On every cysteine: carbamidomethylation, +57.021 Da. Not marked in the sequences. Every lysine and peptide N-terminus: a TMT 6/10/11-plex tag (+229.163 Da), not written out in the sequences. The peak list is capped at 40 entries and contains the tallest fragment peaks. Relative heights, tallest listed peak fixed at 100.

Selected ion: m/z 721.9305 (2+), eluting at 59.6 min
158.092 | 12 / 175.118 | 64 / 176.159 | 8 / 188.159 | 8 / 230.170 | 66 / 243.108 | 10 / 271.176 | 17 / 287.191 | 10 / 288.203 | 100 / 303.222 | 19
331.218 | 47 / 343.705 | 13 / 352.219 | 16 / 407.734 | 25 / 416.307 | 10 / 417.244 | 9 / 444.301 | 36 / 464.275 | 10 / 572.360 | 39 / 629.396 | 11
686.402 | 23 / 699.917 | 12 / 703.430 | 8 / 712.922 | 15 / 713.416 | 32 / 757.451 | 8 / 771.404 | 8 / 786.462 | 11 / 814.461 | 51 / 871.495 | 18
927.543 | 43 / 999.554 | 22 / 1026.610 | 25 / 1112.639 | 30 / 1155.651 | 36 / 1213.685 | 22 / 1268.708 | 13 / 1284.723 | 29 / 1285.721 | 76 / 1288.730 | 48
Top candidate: TLQNQLVELR (99%)
Mods: only the fixed ones | Formula: C60[13C]4H112N17[15N]O19 | Calculated mass: 1441.8456 Da | Intensity explained: 71% | Bond coverage: 9 of 9 | Species: Mus musculus | Order not shown by the fragments: none
Explained peaks: 175.118 = y1, 288.203 = y2, 417.244 = y3, 629.396 = y5, 757.451 = y6, 871.495 = y7, 999.554 = y8, 1112.639 = y9, 331.218 = b1, 444.301 = b2, 572.360 = b3, 686.402 = b4, 814.461 = b5, 927.543 = b6, 1026.610 = b7, 1155.651 = b8, 158.092 = y1-NH3, 271.176 = y2-NH3, 303.222 = a1, 416.307 = a2, 786.462 = a5, 712.922 = prec-H2O(2+), 713.416 = prec-NH3(2+), 243.108 = internal-QN, 230.170 = intact tag

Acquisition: Organisms in this study: Homo sapiens and Mus musculus. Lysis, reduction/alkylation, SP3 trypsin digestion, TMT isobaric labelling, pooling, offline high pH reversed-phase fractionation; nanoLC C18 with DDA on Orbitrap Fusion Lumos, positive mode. Recorded for this sample: method: TMT isobaric labelling, high pH reversed-phase fractionation, nanoLC-MS/MS DDA; fraction: fraction 11. Proteolysis was carried out with trypsin. Acquired with HCD fragmentation.